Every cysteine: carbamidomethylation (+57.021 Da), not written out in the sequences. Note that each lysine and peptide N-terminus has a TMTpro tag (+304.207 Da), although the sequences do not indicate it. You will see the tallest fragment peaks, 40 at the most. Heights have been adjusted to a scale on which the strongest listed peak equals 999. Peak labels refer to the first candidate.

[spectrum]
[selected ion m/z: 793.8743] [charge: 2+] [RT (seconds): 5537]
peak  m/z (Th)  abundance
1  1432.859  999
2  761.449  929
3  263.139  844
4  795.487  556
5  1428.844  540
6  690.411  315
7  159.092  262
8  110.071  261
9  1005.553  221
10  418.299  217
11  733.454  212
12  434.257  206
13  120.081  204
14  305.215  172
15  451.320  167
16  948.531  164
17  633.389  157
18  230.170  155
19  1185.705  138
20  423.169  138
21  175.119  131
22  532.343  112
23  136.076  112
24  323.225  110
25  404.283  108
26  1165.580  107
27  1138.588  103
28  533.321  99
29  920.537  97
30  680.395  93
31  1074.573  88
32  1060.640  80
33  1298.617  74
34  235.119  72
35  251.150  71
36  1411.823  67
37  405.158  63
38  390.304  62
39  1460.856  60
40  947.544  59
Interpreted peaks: 263.139 y2 +PF; 423.169 y3 +C; 418.299 b1 +L; 532.343 b2 +N; 633.389 b3 +T; 690.411 b4 +G; 761.449 b5 +A; 405.158 y3-H2O; 390.304 a1; 733.454 a5; 120.081 imm(F); 159.092 imm(W); 305.215 whole tag
Sequence: LNTGAWGCCPF [99%]
Mods: only the fixed ones | Theoretical neutral mass: 1585.7342 Da | Matched intensity: 43% | Bonds covered: 7 of 10 | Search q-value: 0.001 | Measured neutral mass: 1585.734 Da | Specificity: one end was not made by the enzyme

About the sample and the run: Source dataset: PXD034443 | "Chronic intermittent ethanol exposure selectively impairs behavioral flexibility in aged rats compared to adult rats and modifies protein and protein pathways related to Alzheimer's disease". This sample is of Rattus norvegicus origin. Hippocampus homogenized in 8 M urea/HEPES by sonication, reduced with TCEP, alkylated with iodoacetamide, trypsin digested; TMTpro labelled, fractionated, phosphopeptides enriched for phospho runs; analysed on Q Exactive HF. Sample details: material: hippocampus; time: young adult (8 weeks old at start); tmt mix: ethanol gavage and water gavage rats; fraction: 10. Protein cleavage by trypsin. Measurements were performed with Q Exactive HF as the instrument.